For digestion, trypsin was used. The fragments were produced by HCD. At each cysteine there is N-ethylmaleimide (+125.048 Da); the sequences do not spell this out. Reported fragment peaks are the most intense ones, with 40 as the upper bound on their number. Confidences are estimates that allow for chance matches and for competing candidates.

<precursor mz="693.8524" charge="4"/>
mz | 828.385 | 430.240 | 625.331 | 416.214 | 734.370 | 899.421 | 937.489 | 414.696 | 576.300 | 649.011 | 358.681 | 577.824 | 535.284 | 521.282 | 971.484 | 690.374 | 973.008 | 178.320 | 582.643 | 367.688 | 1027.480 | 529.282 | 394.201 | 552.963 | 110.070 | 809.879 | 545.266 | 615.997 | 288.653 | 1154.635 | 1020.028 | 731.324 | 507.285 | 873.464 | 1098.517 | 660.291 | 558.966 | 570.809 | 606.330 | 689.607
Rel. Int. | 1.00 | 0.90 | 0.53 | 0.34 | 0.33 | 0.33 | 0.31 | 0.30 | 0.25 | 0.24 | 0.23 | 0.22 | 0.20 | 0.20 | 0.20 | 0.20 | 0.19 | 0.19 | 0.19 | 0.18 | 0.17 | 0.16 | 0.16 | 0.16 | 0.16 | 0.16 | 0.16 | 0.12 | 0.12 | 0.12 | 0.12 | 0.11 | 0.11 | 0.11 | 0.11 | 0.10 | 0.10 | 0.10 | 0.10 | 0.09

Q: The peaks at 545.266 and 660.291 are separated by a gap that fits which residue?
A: A difference of 115.025 is observed; it matches aspartate (D), residue mass 115.027.

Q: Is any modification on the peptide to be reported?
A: The answer is no.

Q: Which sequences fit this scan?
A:
1. RPAGGHTGPPLLPQHSAAQAPADDPASR 0.99

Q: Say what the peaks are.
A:
- 828.385: y8
- 430.240: y4
- 625.331: b19(3+)
- 416.214: b9(2+)
- 734.370: b8
- 899.421: y9
- 937.489: b19(2+)
- 414.696: y8(2+)
- 576.300: b6
- 649.011: b20(3+)
- 358.681: b8-H2O(2+)
- 577.824: b12(2+)
- 535.284: b16(3+)
- 521.282: b11(2+)
- 971.484: y19(2+)
- 690.374: b14(2+)
- 973.008: b20(2+)
- 582.643: b18(3+)
- 367.688: b8(2+)
- 1027.480: y10
- 110.070: immonium H
- 809.879: y16(2+)
- 545.266: y5
- 288.653: b6(2+)
- 1154.635: b12
- 1020.028: y20(2+)
- 731.324: y7
- 873.464: b18(2+)
- 1098.517: y11
- 660.291: y6
- 558.966: b17(3+)

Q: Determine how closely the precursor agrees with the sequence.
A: Computed m/z 693.8536, giving -1.7 ppm error.

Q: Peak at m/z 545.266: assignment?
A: The annotation at m/z 545.266 is y5, which stands for the last 5 residues (DPASR), charge 1+.